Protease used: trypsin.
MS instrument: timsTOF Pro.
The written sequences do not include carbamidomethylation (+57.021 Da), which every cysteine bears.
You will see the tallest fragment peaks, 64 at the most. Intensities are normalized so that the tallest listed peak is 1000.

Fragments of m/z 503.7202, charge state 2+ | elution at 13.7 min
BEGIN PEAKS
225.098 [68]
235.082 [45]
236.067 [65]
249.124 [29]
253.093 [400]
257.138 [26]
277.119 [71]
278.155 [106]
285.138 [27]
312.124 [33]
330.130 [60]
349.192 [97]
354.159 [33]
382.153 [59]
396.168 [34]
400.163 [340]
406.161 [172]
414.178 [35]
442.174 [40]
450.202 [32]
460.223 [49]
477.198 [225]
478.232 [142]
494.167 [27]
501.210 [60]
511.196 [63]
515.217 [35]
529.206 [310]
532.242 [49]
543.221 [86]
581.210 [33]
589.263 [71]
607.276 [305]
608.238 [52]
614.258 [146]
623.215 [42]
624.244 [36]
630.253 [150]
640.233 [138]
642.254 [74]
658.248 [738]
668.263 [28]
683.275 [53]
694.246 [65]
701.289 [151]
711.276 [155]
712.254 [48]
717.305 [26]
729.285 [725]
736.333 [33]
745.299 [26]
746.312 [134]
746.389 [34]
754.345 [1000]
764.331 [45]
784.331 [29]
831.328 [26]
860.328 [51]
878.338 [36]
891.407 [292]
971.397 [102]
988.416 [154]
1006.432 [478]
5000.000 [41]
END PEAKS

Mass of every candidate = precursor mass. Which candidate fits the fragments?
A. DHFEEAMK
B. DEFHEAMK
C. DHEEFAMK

Answer: A
Matched b and y ions stand at 12 for A, 8 for B and 8 for C.

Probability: 99%
What each peak is: 754.345 (y6); 658.248 (b5); 729.285 (b6); 1006.432 (precursor); 253.093 (b2); 400.163 (b3); 529.206 (b4); 607.276 (y5); 891.407 (y7); 477.198 (internal FEEA); 406.161 (internal FEE); 711.276 (b6-H2O); 701.289 (a6); 630.253 (a5); 478.232 (y4); 640.233 (b5-H2O); 278.155 (y2); 349.192 (y3); 543.221 (internal HFEE); 589.263 (y5-H2O); 277.119 (internal FE); 225.098 (a2); 511.196 (b4-H2O); 330.130 (internal EEA); 501.210 (a4); 382.153 (b3-H2O); 860.328 (b7); 460.223 (y4-H2O); 235.082 (b2-H2O); 414.178 (internal HFE); 396.168 (internal HFE-H2O); 736.333 (y6-H2O); 249.124 (internal FE-CO); 285.138 (internal HF); 257.138 (internal HF-CO)